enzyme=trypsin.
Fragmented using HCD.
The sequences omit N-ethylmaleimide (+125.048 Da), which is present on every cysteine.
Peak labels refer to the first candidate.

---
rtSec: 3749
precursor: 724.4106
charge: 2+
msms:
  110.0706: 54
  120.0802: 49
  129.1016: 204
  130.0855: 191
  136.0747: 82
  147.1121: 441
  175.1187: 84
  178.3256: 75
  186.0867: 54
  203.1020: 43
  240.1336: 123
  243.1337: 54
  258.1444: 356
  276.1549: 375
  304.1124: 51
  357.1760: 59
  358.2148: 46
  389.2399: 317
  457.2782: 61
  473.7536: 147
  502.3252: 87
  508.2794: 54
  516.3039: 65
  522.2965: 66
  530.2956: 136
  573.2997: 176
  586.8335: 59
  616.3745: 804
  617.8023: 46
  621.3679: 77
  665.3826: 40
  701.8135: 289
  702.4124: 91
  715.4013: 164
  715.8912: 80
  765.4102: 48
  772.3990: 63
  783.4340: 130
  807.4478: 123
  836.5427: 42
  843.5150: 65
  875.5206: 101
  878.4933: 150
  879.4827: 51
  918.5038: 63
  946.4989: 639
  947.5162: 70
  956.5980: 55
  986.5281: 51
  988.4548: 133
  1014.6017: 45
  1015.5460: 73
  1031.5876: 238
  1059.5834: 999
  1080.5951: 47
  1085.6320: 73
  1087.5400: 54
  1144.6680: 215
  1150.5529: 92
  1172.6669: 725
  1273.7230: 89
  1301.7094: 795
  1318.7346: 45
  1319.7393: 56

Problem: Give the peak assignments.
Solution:
1059.58 b9
616.37 y10++
1301.71 b11
1172.67 b10
946.50 b8
147.11 y1
276.15 y2
258.14 y2-H2O
389.24 y3
1031.59 a9
1144.67 a10
129.10 y1-H2O
130.09 y1-NH3
573.30 b5
715.40 parent-H2O++
473.75 b8++
530.30 b9++
783.43 b7
875.52 y7
1273.72 a11
502.33 y4
136.07 imm. Y
715.89 parent-NH3++
918.50 a8
586.83 b10++
243.13 int LE
304.11 b3
1014.60 y8-NH3
665.38 y5

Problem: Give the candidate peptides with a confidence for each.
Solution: TDSIRPLYILEK [0.99]

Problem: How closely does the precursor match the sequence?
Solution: Expected m/z 724.4114; deviation -1.1 ppm.

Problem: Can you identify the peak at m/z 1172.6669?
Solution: The ion observed at m/z 1172.6669 is b10. It represents the first 10 residues (TDSIRPLYIL), charge 1+.

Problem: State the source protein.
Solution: SMC hinge domain-containing protein (FGENESH: predicted gene_18.27, A0A0K3CSK1, Rhodotorula toruloides), residues 477 to 488 (shared; other genes: 5).

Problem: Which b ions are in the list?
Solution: b3, b5, b7, b8, b9, b10 and b11.